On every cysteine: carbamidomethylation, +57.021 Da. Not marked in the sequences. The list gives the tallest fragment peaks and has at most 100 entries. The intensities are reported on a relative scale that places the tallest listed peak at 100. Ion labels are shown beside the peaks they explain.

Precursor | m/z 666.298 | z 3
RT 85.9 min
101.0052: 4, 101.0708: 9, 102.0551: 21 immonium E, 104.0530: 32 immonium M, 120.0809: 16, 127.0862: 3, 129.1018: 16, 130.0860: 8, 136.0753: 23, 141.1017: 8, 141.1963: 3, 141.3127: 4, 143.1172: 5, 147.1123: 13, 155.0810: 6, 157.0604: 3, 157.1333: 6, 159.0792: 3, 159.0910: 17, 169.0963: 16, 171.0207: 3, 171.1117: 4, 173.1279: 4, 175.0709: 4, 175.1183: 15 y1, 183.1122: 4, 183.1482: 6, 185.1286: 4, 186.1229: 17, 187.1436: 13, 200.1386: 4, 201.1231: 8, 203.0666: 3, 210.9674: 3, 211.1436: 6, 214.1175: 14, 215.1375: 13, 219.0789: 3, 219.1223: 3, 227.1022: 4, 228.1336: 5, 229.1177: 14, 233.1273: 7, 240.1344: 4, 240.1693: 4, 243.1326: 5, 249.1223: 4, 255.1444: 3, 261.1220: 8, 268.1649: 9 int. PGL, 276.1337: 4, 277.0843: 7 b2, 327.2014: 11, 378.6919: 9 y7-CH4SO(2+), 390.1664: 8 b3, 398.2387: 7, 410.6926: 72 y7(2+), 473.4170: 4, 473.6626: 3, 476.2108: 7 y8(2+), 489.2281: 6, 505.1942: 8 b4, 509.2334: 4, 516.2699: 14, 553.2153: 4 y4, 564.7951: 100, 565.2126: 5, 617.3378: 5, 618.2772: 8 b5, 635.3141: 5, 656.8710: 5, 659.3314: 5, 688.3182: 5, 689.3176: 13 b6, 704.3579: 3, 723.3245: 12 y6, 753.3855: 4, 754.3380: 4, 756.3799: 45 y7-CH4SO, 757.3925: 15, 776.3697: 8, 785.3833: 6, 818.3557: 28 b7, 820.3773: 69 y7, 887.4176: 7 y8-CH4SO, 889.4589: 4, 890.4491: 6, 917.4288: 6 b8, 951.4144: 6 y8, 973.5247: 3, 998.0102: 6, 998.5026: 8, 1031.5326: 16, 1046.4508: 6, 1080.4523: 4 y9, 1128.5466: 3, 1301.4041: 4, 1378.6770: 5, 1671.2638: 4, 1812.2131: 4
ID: M[Oxidation]ELDLAEVEMPGLM[Oxidation]ACR, confident
Bonds covered: 12 of 16 | Protein match: Adenosylhomocysteinase (AXG93_4360s1170, A0A176W2L4) | Species: Marchantia polymorpha | Neutral mass: 1995.872 Da | Stretches of unproven order: M1-E2, G12-L13, M14-C16

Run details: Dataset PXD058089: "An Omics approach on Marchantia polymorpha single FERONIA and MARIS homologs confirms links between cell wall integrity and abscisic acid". This sample is of Marchantia polymorpha origin. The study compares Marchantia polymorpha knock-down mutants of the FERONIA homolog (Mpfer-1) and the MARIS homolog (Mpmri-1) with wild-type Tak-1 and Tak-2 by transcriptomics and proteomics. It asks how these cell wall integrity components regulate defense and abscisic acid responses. Sample conditions: run type: fraction series; material: thallus with rhizoids; pooled conditions: Tak-1, Tak-2, Mpfer-1, Mpmri-1; extract: strong cation exchange fractionation; fraction: SCX fraction 6. The protein sample was treated with trypsin for digestion. Peptides were fragmented with HCD and the spectra were recorded on Q Exactive Plus.